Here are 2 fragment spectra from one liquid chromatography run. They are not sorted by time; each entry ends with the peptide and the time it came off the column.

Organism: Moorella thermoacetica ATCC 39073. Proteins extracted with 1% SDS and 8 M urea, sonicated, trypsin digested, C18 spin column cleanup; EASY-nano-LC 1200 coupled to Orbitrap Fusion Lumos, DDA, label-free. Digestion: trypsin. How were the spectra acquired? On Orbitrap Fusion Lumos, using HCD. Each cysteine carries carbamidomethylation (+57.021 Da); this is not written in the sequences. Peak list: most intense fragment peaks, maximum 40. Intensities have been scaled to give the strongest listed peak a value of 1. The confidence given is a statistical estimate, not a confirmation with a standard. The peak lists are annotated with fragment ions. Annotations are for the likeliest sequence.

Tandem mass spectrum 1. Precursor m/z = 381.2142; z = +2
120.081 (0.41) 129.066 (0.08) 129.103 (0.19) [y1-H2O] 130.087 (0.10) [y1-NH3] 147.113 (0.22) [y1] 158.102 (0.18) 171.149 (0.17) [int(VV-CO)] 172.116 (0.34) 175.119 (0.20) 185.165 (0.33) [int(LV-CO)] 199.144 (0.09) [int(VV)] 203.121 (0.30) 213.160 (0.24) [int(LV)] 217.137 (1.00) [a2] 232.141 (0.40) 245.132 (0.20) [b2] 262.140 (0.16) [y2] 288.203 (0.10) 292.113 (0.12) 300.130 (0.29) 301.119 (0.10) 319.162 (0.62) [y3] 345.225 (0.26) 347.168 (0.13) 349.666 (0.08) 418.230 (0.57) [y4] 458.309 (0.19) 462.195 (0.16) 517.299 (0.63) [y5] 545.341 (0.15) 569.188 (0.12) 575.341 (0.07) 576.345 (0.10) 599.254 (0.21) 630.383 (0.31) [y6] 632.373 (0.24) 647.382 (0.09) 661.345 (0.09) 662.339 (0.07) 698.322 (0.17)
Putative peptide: MLVVGDK
Chance of being right: 99%
tR = 24.6 min

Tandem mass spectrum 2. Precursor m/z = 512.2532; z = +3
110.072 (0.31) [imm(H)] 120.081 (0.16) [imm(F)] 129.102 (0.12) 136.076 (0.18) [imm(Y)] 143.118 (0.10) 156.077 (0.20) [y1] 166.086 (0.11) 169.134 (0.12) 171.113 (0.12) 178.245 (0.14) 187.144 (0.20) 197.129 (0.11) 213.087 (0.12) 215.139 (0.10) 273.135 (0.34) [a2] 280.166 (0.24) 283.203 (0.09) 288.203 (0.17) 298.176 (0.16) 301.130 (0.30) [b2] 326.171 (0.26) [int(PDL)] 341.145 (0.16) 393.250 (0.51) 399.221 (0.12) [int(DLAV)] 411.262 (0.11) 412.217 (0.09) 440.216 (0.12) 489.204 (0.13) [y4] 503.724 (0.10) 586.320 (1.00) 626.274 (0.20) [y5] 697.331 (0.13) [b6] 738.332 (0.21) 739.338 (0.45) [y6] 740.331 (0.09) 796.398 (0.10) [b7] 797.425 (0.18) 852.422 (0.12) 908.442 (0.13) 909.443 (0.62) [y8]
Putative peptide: HYPDLAVLHFDAH
Chance of being right: 99%
tR = 67.3 min